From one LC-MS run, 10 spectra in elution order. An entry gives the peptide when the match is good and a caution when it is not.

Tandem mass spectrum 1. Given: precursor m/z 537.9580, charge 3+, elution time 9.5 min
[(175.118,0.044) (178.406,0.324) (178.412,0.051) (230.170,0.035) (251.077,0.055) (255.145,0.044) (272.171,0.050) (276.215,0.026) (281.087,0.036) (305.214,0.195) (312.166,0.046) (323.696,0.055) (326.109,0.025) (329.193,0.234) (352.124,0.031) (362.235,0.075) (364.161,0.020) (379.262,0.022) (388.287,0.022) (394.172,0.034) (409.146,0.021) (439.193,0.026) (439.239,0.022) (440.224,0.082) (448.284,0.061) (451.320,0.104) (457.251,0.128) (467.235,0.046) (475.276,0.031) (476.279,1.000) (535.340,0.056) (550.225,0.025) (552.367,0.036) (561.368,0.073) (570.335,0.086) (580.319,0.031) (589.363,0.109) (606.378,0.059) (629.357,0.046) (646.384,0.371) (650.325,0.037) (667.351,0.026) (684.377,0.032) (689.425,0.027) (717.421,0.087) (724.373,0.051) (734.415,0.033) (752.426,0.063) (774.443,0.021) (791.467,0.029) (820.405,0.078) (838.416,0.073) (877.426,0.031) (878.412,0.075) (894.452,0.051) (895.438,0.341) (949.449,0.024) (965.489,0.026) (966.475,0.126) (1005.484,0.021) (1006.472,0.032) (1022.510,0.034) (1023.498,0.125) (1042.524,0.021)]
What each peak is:
y1 175.118
y2-NH3 255.145
y2 272.171
whole tag 305.214
y3-NH3 312.166
internal GNGN[Ammonia-loss] 326.109
y3 329.193
b1 362.235
y4-H2O 439.239
y4-NH3 440.224
a2 448.284
y4 457.251
b2 476.279
a3 561.368
y5 570.335
b3 589.363
b4-NH3 629.357
b4 646.384
y6-NH3 650.325
y6 667.351
a5 689.425
b5 717.421
y7 724.373
b6 774.443
y8 838.416
y9-NH3 878.412
y9 895.438
y10-NH3 949.449
y10 966.475
y11-NH3 1006.472
y11 1023.498
b9 1042.524
Ranked matches:
1. [TMTpro]-GNLGAGNGN[Ammonia-loss]LQGPR: about even
2. [TMTpro]-GNLGAGN[Ammonia-loss]GNLQGPR: less likely

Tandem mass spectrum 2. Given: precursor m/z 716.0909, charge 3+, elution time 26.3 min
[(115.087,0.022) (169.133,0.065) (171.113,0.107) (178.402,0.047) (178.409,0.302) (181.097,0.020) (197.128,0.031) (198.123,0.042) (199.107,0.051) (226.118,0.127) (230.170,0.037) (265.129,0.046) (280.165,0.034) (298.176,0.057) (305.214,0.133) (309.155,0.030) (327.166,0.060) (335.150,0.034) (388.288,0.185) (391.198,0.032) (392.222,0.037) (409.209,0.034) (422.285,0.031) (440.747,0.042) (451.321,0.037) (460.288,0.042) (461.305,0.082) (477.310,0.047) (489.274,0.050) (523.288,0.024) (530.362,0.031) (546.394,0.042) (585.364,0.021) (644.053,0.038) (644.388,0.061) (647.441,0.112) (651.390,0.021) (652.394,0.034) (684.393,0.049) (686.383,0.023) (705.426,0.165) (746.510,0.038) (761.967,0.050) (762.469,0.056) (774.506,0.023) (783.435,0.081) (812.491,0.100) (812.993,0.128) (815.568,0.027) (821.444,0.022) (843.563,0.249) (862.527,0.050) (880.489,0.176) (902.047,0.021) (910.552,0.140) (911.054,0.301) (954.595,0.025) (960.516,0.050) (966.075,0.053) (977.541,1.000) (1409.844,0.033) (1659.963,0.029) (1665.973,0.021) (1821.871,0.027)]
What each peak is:
internal PV-CO 169.133
a2 171.113
b2-H2O 181.097
internal PV 197.128
internal PQ-CO 198.123
b2 199.107
internal PQ 226.118
internal PVT-H2O 280.165
internal PVT 298.176
whole tag 305.214
b3-H2O 309.155
b3 327.166
y7^2+ 392.222
y8^2+ 440.747
y4 460.288
y9^2+ 489.274
b5 523.288
internal K[TMTpro]P 530.362
internal IK[TMTpro] 546.394
b8^2+ 585.364
internal TIK[TMTpro] 647.441
y6 686.383
y10^2+ 705.426
internal VTIK[TMTpro] 746.510
y11^2+ 761.967
y11^2+ isotope 762.469
y7 783.435
y12^2+ 812.491
y12^2+ isotope 812.993
internal PVTIK[TMTpro] 843.563
y8 880.489
y14-NH3^2+ 902.047
y14^2+ 910.552
y14^2+ isotope 911.054
y9-NH3 960.516
y15-NH3^2+ 966.075
y9 977.541
y10 1409.844
Ranked matches:
1. TPQPVTIK[TMTpro]PPPPEVVSR: almost certain
Molecular formula: C92[13C]7H165N23[15N]2O27
Matched intensity: 74%
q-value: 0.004
Protein's organism: Homo sapiens

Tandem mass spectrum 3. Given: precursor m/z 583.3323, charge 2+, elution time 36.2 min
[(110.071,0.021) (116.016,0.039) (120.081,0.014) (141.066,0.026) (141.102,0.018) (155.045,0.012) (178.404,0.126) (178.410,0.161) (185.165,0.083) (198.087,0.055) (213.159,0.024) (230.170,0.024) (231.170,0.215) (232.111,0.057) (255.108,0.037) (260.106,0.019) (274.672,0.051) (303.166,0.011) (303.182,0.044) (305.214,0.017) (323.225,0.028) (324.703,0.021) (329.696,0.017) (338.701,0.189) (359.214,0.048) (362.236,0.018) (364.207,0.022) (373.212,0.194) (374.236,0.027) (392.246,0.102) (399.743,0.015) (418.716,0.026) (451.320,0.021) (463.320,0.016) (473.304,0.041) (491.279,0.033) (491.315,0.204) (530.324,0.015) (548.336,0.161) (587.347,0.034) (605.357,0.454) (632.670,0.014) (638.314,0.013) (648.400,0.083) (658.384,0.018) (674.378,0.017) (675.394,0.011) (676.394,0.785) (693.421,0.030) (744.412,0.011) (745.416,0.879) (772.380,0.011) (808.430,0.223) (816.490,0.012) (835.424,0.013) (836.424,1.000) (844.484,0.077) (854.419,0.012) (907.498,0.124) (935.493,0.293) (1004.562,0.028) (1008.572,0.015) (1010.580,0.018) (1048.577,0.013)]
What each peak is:
y2-H2O 213.159
y2 231.170
internal C[Carbamidomethyl]V-CO 232.111
internal C[Carbamidomethyl]V 260.106
whole tag 305.214
b1 392.246
a2 463.320
b2-H2O 473.304
b2 491.315
b3-H2O 530.324
b3 548.336
b4-H2O 587.347
b4 605.357
a5 648.400
b5-H2O 658.384
b5 676.394
a6 808.430
b6 836.424
a7 907.498
b7 935.493
b8 1048.577
Ranked matches:
1. [TMTpro]-SVGGAC[Carbamidomethyl]VLV: almost certain
Molecular formula: C44[13C]7H89N11[15N]2O15S
Matched intensity: 61%
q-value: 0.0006
Protein's organism: Homo sapiens

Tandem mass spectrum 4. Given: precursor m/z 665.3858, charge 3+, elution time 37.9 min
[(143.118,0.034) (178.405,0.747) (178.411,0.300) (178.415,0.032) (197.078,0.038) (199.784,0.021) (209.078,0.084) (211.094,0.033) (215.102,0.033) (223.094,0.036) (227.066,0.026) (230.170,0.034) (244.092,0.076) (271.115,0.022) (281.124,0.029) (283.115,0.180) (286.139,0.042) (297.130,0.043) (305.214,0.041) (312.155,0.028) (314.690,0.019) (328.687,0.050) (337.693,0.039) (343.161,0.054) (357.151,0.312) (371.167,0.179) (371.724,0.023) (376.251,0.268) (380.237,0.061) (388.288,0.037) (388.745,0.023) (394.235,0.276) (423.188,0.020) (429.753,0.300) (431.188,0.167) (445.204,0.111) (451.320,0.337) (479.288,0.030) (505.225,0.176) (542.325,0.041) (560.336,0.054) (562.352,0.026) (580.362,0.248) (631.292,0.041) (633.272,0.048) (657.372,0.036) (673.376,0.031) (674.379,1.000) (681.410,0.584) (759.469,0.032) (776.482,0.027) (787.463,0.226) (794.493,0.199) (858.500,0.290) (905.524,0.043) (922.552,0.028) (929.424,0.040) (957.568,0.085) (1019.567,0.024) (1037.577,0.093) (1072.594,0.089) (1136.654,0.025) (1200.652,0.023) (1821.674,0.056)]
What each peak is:
internal VD 215.102
internal DQ 244.092
internal AVD 286.139
whole tag 305.214
internal VDQ 343.161
b1 376.251
y4-H2O^2+ 388.745
y1 451.320
b3-H2O 542.325
b3 560.336
y2-H2O 562.352
y2 580.362
b4 674.379
y3 681.410
a5 759.469
y4-H2O 776.482
b5 787.463
y4 794.493
b6 858.500
y5-NH3 905.524
y5 922.552
b7 957.568
y6-H2O 1019.567
y6 1037.577
b8 1072.594
y7 1136.654
b9 1200.652
Ranked matches:
1. [TMTpro]-APSNIAVDQLTEK[TMTpro]: almost certain
Molecular formula: C75[13C]14H150N18[15N]4O28
Matched intensity: 52%
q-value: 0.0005
Protein's organism: Homo sapiens

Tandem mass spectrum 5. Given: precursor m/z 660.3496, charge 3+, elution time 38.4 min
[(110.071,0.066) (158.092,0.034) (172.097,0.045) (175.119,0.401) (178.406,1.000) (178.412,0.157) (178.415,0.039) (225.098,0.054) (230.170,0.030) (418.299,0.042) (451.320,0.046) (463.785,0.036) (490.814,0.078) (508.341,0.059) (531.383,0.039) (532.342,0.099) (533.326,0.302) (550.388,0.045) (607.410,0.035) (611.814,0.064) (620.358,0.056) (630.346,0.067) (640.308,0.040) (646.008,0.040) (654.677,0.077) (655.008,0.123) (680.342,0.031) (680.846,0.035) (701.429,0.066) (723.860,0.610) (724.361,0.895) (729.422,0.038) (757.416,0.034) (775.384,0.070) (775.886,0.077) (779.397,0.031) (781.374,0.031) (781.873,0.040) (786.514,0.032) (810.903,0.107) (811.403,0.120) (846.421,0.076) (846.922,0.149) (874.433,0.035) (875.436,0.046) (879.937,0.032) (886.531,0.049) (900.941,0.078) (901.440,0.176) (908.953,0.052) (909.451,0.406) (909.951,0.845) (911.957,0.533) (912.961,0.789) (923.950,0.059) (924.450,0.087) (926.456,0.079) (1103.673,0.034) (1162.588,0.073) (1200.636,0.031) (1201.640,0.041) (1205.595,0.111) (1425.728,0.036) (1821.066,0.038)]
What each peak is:
imm(H) 110.071
y1-NH3 158.092
y1 175.119
b1 418.299
b2 533.326
y11^2+ 611.814
b3 620.358
parent-NH3^3+ 654.677
parent-NH3^3+ isotope 655.008
y12^2+ 680.342
y12^2+ isotope 680.846
y7 701.429
y13^2+ 723.860
y13^2+ isotope 724.361
a4 729.422
b4 757.416
b11^2+ 775.384
b11^2+ isotope 775.886
y14^2+ 781.374
y14^2+ isotope 781.873
b12^2+ 810.903
b12^2+ isotope 811.403
b13^2+ 846.421
b13^2+ isotope 846.922
y11-NH3 1205.595
Ranked matches:
1. [TMTpro]-LDSHPC[Carbamidomethyl]LEVTAAALR, carrying a sodium ion in place of a proton (+21.982 Da) at an undetermined site: highly likely
Protein's organism: Homo sapiens

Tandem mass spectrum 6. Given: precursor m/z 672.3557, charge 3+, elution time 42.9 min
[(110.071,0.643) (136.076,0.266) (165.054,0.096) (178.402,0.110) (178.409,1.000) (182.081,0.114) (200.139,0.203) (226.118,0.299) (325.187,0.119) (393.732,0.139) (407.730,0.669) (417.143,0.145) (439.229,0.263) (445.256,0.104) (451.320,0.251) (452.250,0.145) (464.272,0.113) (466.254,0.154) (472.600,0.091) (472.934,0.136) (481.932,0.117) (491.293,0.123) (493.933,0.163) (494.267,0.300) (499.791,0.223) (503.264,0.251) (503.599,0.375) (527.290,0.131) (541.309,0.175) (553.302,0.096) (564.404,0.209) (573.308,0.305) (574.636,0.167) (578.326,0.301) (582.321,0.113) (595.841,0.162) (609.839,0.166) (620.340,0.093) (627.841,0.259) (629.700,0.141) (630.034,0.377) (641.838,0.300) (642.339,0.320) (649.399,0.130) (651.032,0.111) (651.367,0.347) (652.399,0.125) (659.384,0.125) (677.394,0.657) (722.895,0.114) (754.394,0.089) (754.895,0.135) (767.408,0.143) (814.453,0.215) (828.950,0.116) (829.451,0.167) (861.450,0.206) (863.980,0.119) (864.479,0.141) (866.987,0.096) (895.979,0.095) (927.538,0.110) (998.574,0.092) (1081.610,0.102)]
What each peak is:
imm(H) 110.071
imm(Y) 136.076
y1 182.081
internal PQV 325.187
b4^2+ 407.730
internal PQVN 439.229
b5^2+ 464.272
b1 491.293
b6^2+ 499.791
b7^2+ 573.308
b2 578.326
b8^2+ 641.838
b8^2+ isotope 642.339
a3 649.399
b3-H2O 659.384
b3 677.394
b10^2+ 754.394
b10^2+ isotope 754.895
b4 814.453
b5 927.538
b6 998.574
b7-CH4SO 1081.610
Ranked matches:
1. [TMTpro]-WSVHIAM[Oxidation]HPQVNIY: almost certain
Molecular formula: C87[13C]7H140N22[15N]2O23S
Matched intensity: 41%
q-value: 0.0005
Protein's organism: Homo sapiens

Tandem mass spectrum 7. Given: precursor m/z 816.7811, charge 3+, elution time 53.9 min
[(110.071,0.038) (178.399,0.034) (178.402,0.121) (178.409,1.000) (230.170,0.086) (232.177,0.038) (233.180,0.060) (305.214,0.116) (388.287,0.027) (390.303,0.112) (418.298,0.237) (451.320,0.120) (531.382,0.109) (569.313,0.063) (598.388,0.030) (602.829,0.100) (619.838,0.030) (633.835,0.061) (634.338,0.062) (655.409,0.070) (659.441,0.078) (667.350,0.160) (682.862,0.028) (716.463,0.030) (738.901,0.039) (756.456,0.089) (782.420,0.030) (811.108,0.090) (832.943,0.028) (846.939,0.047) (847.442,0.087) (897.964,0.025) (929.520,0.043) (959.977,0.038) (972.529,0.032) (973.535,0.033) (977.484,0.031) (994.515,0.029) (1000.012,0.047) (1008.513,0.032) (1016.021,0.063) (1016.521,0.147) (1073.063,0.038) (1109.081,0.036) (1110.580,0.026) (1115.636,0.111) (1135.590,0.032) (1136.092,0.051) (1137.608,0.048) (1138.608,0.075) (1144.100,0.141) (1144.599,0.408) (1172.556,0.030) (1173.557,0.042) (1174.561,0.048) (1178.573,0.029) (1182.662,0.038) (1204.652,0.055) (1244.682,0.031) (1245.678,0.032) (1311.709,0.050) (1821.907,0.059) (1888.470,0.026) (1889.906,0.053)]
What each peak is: none
Ranked matches: unassigned

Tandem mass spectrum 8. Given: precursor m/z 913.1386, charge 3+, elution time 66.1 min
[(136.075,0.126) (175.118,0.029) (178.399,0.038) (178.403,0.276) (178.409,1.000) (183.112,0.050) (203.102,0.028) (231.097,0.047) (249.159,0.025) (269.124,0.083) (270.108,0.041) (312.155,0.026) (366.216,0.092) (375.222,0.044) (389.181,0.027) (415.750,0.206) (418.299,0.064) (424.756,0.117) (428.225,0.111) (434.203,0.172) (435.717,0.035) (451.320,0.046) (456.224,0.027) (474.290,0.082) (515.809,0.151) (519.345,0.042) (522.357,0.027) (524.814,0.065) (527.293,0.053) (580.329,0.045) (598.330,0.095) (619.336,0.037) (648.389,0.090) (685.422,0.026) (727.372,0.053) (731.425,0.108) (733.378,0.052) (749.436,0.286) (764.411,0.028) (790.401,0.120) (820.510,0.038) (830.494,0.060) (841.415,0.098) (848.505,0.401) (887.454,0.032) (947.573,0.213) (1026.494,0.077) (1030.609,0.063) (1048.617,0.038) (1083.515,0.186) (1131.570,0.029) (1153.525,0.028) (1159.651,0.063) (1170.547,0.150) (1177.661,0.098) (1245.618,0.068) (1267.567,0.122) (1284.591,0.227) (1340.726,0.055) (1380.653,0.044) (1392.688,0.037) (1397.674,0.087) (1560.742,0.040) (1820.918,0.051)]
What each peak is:
imm(Y) 136.075
y1 175.118
internal TE-CO 203.102
internal TE 231.097
b1 418.299
y4 428.225
b2 519.345
y5 527.293
y6 598.330
b3 648.389
y7 727.372
b4-H2O 731.425
b4 749.436
a5 820.510
b5-H2O 830.494
y8 841.415
b5 848.505
b6 947.573
y10 1026.494
b7-H2O 1030.609
b7 1048.617
y11 1083.515
y12-NH3 1153.525
b8-H2O 1159.651
y12 1170.547
b8 1177.661
y13-NH3 1267.567
y13 1284.591
b9 1340.726
y14-NH3 1380.653
y14 1397.674
y15 1560.742
Ranked matches:
1. [TMTpro]-LTETVVTEYLNSGNANEAVN[Ammonia-loss]GVR: more likely than not

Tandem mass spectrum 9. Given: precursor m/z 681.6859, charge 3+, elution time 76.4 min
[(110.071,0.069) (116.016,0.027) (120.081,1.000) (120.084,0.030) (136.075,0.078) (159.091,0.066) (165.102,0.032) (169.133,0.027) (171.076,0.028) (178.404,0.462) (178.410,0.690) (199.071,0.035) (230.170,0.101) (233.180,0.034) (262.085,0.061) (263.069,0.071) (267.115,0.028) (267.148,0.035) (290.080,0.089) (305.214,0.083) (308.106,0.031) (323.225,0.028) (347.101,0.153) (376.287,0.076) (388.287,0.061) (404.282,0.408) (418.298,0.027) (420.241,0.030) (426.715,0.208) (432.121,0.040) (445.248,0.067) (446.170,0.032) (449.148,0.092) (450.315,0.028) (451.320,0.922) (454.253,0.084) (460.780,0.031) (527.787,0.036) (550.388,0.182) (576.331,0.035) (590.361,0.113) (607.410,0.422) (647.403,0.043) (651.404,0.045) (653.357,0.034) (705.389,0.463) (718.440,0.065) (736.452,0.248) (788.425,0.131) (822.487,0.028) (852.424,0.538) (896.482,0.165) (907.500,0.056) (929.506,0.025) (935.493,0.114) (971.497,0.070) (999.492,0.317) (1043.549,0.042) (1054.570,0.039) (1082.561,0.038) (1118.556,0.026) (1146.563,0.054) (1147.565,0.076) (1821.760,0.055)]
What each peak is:
imm(F) 120.081
imm(W) 159.091
internal C[Carbamidomethyl]E-CO 262.085
internal DM[Oxidation] 263.069
internal C[Carbamidomethyl]E 290.080
whole tag 305.214
internal FC[Carbamidomethyl] 308.106
internal C[Carbamidomethyl]EG 347.101
a1 376.287
b1 404.282
internal C[Carbamidomethyl]EGV 446.170
internal WDM[Oxidation] 449.148
y1 451.320
y2 550.388
b2 590.361
y3 607.410
b3 705.389
y4-H2O 718.440
y4 736.452
b4-CH4SO 788.425
b4 852.424
y5 896.482
b5-CH4SO 935.493
a5 971.497
b5 999.492
y6 1043.549
b6-CH4SO 1082.561
b6 1146.563
b6 isotope 1147.565
Ranked matches:
1. [TMTpro]-VWDM[Oxidation]FFC[Carbamidomethyl]EGVK[TMTpro] via the M+1 peak: almost certain
Molecular formula: C82[13C]14H142N16[15N]4O24S2
Matched intensity: 69%
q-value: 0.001

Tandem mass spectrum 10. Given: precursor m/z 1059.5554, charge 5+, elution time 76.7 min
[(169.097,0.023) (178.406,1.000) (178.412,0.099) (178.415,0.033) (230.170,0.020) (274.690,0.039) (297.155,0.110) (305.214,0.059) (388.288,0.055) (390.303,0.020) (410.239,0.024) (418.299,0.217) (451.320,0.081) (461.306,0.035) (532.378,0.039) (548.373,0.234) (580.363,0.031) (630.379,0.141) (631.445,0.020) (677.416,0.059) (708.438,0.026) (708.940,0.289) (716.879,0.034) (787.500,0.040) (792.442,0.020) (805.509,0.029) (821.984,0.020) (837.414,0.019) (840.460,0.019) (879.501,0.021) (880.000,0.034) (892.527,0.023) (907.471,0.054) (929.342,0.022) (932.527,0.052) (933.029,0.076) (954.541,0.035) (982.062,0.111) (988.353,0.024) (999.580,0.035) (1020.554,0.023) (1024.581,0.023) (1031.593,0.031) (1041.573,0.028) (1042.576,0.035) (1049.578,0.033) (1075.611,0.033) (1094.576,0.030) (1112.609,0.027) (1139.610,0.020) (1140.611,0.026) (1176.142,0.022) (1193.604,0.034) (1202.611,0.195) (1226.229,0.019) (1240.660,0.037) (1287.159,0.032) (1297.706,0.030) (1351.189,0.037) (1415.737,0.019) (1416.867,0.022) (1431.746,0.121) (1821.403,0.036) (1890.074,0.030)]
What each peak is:
internal PA 169.097
y2^2+ 274.690
whole tag 305.214
a1 390.303
b1 418.299
y1 451.320
internal VK[TMTpro] 532.378
y2 548.373
b3 630.379
internal VVK[TMTpro] 631.445
y3 677.416
b8^2+ 708.940
internal PSAVK[TMTpro] 787.500
y4 792.442
b10^2+ 821.984
b11^2+ 879.501
b11^2+ isotope 880.000
y5 907.471
y11^2+ 932.527
y11^2+ isotope 933.029
y12^2+ 982.062
y6 1020.554
y13^2+ 1031.593
b14^2+ 1094.576
y16^2+ 1176.142
b16-H2O^2+ 1193.604
b16^2+ 1202.611
y17^2+ 1240.660
b19^2+ 1351.189
b8 1416.867
y10 1431.746
Ranked matches:
1. [TMTpro]-IPDPSAVK[TMTpro]PEDWDESEPAQ[Deamidated]IEDSSVVK[TMTpro]PAGWLDDEPK[TMTpro]: more likely than not
2. [TMTpro]-IPDPSAVK[TMTpro]PEDWDESEPAQIEDSSVVK[TMTpro]PAGWLDDEPK[TMTpro] via the M+1 peak: less likely
Protein's organism: Homo sapiens

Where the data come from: The sample derives from Homo sapiens. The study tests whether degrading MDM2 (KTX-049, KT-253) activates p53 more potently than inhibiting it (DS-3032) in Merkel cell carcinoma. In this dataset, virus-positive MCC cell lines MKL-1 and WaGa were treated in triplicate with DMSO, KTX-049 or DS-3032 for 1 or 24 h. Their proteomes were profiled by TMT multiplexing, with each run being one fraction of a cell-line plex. The protein sample was treated with trypsin for digestion. Spectra were acquired by HCD fragmentation; the instrument was Orbitrap Fusion Lumos.